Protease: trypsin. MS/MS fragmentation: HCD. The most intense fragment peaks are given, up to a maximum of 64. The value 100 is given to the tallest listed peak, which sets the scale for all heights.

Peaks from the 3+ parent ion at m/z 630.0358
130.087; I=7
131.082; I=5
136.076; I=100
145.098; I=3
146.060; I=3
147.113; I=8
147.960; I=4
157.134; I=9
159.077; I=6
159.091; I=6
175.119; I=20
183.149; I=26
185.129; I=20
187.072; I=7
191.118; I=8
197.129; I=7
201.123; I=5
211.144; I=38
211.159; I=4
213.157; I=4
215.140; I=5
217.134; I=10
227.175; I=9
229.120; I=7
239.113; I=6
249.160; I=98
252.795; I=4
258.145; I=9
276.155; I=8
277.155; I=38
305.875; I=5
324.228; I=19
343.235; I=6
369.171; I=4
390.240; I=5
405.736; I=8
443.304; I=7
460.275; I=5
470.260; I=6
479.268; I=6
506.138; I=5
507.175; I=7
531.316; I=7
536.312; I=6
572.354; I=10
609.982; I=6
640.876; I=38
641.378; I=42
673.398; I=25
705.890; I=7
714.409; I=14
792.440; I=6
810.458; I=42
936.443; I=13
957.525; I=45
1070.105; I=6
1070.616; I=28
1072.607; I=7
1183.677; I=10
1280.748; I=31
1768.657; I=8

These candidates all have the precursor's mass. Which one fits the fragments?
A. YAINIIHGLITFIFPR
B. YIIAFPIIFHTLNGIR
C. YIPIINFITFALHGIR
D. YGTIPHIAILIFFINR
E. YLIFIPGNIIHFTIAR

Selected: B, YIIAFPIIFHTLNGIR.

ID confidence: secure
Assignments: [(136.076, "Imm-Y"), (249.160, "a2"), (957.525, "y8"), (810.458, "y7"), (641.378, "y11^2+ isotope"), (277.155, "b2"), (640.876, "y11^2+"), (211.144, "internal PI"), (1280.748, "y11"), (1070.616, "y9"), (183.149, "internal PI-CO"), (673.398, "y6"), (175.119, "y1"), (185.129, "internal IA"), (324.228, "internal PII"), (714.409, "y12^2+"), (1183.677, "y10"), (572.354, "y5"), (227.175, "internal II"), (157.134, "internal IA-CO"), (405.736, "y7^2+"), (705.890, "y12-NH3^2+"), (197.129, "internal TL-H2O"), (239.113, "internal HT"), (470.260, "y8-H2O^2+"), (479.268, "y8^2+"), (792.440, "y7-H2O"), (390.240, "b3"), (215.140, "internal TL")]